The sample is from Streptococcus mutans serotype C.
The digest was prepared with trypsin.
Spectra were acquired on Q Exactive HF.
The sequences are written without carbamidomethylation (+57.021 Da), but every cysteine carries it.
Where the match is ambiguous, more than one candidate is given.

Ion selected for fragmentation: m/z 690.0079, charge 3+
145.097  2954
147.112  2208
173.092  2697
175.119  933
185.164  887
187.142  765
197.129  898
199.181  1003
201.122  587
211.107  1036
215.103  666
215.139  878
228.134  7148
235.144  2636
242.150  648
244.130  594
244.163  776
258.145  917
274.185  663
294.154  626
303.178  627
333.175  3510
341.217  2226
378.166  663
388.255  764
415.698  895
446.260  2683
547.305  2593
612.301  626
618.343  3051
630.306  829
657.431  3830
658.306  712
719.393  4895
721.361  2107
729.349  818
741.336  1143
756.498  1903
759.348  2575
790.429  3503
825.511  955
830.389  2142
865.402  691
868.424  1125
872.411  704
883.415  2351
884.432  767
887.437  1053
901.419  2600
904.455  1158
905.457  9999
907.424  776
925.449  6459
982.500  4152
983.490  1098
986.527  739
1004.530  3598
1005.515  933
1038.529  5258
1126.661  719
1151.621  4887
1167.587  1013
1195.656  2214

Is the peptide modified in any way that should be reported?
Yes, deamidation on N13.

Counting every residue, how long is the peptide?
21 residues.

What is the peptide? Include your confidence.
1. TAAGDTLEAAYVN[+0.9840]ATATIGEK | high

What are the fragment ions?
145.10: a2 | 147.11: y1 | 173.09: b2 | 187.14: internal TL-CO | 197.13: internal TL-H2O | 215.10: internal VN[+0.9840] | 215.14: internal TL | 244.13: b3 | 258.15: y2-H2O | 333.18: y3 | 378.17: internal YVN[+0.9840] | 446.26: y4 | 547.31: y5 | 612.30: b7-H2O | 618.34: y6 | 630.31: b7 | 719.39: y7 | 741.34: b8-H2O | 759.35: b8 | 790.43: y8 | 830.39: b9 | 883.42: b10-H2O | 884.43: y17++ | 887.44: y9-H2O | 901.42: b10 | 905.46: y9 | 986.53: y10-H2O | 1004.53: y10 | 1167.59: y11

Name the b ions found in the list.
b2, b3, b7, b8, b9 and b10.

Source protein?
Elongation factor Ts (tsf, Q8DS12), residues 116 to 136.